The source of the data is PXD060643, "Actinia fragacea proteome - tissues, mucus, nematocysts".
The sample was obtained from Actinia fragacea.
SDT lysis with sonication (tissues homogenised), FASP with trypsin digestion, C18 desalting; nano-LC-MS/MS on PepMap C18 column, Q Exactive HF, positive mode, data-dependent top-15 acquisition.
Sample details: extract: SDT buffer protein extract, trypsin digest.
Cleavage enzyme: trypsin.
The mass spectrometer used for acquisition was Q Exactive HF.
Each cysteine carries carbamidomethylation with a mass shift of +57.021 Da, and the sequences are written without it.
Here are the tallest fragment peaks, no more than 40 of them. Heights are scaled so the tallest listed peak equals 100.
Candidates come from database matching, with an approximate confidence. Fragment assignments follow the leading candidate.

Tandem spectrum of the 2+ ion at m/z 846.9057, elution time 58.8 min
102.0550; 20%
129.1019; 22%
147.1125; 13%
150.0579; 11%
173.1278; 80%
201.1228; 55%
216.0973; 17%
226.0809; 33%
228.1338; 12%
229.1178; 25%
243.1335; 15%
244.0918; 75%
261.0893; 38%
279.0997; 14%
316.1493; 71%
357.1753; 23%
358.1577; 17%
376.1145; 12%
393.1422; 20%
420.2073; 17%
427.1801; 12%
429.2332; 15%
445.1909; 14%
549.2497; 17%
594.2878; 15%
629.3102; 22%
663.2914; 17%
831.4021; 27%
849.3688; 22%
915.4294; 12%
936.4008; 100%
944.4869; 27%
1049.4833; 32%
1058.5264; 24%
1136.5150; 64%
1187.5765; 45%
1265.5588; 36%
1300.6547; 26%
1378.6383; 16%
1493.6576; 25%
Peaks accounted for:
mz,ion
150.0579,y1 +M
279.0997,y2 +E
393.1422,y3 +N
629.3102,b5
831.4021,b7 +TT
944.4869,b8 +L
1058.5264,b9 +N
1187.5765,b10 +E
594.2878,b10++
1300.6547,b11 +L
261.0893,y2-H2O
376.1145,y3-NH3
357.1753,int. LNE
102.0550,immonium E
Candidates, best first:
1) KEELETTLNELNEM (high)
Chemical formula: C70H117N17O29S
Mass error: +2.6 ppm
Intensity explained: 28%
Bonds covered: 8 of 13
Protein: Tropomyosin-like (LOC116303629, A0A6P8IPS3)
Cleavage: one end was not made by the enzyme